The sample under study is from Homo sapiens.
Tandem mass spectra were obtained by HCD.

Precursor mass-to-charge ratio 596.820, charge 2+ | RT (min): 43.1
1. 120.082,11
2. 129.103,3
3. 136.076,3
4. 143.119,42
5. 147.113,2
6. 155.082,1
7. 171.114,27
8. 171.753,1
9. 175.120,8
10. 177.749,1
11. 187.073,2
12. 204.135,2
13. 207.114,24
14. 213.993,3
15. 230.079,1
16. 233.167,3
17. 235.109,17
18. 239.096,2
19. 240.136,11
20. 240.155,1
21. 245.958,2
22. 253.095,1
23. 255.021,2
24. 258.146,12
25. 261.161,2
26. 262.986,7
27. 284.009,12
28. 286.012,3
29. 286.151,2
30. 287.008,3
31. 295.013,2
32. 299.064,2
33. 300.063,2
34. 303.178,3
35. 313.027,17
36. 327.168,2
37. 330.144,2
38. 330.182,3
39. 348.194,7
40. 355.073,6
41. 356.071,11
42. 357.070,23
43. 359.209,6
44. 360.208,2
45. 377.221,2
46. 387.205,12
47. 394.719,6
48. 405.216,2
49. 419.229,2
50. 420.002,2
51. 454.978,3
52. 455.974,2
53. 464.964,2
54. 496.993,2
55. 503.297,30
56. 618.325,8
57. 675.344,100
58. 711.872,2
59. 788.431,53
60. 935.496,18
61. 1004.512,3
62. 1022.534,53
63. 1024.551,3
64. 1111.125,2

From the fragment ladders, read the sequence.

The 2+ precursor ion, m/z 596.820, has neutral mass 1191.625 Da.

y ions, from the C-terminus, starting at water plus a proton (19.018):
y1 175.120: +156.102 = R
y2 303.178: +128.058 = Q
y4 503.297: +200.119 = maybe L/I + S, or T + V; order not shown
y5 618.325: +115.028 = D
y6 675.344: +57.019 = G
y7 788.431: +113.087 = L/I
y8 935.496: +147.065 = F
y9 1022.534: +87.038 = S
From the last y ion to the whole peptide (MH+): 170.10 = maybe A + V, or G + L/I; order not shown

From a start of one proton (1.007), the b ions read from the N-terminal end:
b2 171.114: +170.107 = maybe A + V, or G + L/I; order not shown
b3 258.146: +87.032 = S
b4 405.216: +147.070 = F

Reading, N- to C-terminus: <170.107>SFLGD<200.119>QR (unresolved stretches are given as masses). Leu and Ile weigh the same, so both are written L.

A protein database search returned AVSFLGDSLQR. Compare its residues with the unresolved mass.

Gap 170.107 -> AV (170.106)
Gap 200.119 -> SL (200.116)
Calculated mass 1191.625 Da; observed 1191.625 Da.

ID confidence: 0.90
Fragment assignments: 120.08 immonium F | 143.12 a2 | 171.11 b2 | 175.12 y1 | 207.11 SF-CO internal | 233.17 FL-CO internal | 235.11 SF internal | 240.14 b3-H2O | 258.15 b3 | 261.16 FL internal | 286.15 y2-NH3 | 303.18 y2 | 330.18 SFL-H2O internal | 348.19 SFL internal | 377.22 a4 | 387.21 b4-H2O | 394.72 y7++ | 405.22 b4 | 503.30 y4 | 618.33 y5 | 675.34 y6 | 788.43 y7 | 935.50 y8 | 1022.53 y9